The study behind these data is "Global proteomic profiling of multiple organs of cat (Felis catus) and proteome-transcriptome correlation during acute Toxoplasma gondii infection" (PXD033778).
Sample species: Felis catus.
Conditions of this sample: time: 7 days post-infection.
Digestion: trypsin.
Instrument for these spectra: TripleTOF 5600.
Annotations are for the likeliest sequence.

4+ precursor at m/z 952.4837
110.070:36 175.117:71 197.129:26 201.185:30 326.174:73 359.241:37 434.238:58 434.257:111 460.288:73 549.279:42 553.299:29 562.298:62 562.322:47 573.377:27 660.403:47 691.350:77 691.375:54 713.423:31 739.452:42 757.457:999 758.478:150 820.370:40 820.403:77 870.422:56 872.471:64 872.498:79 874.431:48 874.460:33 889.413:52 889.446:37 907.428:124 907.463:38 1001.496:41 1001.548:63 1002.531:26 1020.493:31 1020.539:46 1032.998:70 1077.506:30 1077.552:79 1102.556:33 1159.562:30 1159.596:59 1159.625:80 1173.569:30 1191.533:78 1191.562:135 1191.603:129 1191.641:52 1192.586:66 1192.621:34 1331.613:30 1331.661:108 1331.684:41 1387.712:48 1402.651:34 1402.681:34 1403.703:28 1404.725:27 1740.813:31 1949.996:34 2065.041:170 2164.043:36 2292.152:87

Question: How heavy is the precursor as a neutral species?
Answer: 3805.906 Da, from (m/z − 1.00728) × 4.

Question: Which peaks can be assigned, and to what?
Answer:
110.070,Imm-H
175.117,y1
197.129,int PV
326.174,int PLD
359.241,y3
434.257,b1
460.288,y4
549.279,int PVQHS
553.299,int PLDVQ
562.322,b2
573.377,y5
660.403,y6
691.350,b3
739.452,y7-18
757.457,y7
820.403,b4
870.422,b13^2+
872.471,y8
889.413,b5-18
907.428,b5
1032.998,b16^2+
1077.552,b7
1102.556,y10
1159.596,y11
1173.569,b8-18
1191.562,b8
1331.661,y13
1387.712,b10
1402.681,y14
1403.703,b24^2+
1949.996,b15
2065.041,b16
2164.043,b17
2292.152,b18

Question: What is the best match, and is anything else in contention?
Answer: (+304.21)-EQEESLGNPVQHSPLDVQIAGDGTEDPSLTALR
Estimated confidence: 99%
Other contenders: none

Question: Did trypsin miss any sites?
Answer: Zero.

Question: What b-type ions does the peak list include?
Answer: b1, b2, b3, b4, b5, b7, b8, b10, b13, b15, b16, b17, b18 and b24.

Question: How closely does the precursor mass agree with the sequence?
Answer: The calculated m/z comes out at 952.4801, for an error of +3.8 ppm.